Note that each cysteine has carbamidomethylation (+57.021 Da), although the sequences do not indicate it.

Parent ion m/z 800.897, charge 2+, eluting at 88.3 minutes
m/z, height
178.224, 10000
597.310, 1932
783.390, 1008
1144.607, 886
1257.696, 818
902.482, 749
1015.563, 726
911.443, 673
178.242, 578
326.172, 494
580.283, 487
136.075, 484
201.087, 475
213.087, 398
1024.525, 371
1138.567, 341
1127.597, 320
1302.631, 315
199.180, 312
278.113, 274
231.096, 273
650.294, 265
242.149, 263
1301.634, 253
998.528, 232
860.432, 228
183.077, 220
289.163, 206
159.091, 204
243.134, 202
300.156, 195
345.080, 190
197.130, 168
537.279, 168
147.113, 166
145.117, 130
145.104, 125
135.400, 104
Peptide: EAVYNLQWPPNGGR (confidence 99%)
Modifications: none; Theoretical neutral mass: 1599.7794 Da; Explained intensity: 28%; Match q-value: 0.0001; Residues whose order the peaks leave open: E1-A2, P9-N11, G12-R14
Fragment matches: 136.075 -> imm Y | 159.091 -> imm W | 183.077 -> b(2)-H2O | 201.087 -> b(2) | 289.163 -> y(3) | 300.156 -> b(3) | 580.283 -> y(6)-NH3 | 597.310 -> y(6) | 783.390 -> y(7) | 911.443 -> y(8) | 1024.525 -> y(9) | 1138.567 -> y(10) | 1301.634 -> y(11) | 1302.631 -> y(11) M+1

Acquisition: The sample was prepared from Arabidopsis thaliana. Sample conditions: strain: Col-0; method: IP-MS, 140 min gradient, Orbitrap. Digestion enzyme: trypsin. Fragmentation used: HCD.